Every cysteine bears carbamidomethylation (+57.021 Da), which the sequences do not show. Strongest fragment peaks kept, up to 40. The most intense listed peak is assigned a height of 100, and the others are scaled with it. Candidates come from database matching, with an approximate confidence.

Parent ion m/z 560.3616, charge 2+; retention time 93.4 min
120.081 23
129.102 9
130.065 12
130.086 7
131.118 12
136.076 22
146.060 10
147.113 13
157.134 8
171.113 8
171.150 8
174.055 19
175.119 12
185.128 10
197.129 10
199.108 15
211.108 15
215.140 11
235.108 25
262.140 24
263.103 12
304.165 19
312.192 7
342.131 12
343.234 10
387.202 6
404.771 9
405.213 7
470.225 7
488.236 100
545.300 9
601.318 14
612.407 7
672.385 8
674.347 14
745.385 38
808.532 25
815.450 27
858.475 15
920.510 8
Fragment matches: y1 +K 147.113 | y3 +PV 343.234 | y6 +IGV 612.407 | y8 +PV 808.532 | y8^2+ 404.771 | b2 +TP 199.108 | b3 +L 312.192 | y1-H2O 129.102 | y1-NH3 130.086 | a2 171.113
Plausible peptides:
#1 TPLPVIGVPVK (99%)
Mods: none
Theoretical neutral mass: 1118.7063 Da
Backbone bonds with an ion: 5 of 10
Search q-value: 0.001
Taxon: Candida albicans
Measured neutral mass: 1118.709 Da
Specificity: one end was not made by the enzyme
Order taken from the database: T1-P2, P4-V5, I6-V8, P9-V10

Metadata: The proteins were cleaved with trypsin. Peptides were fragmented with HCD.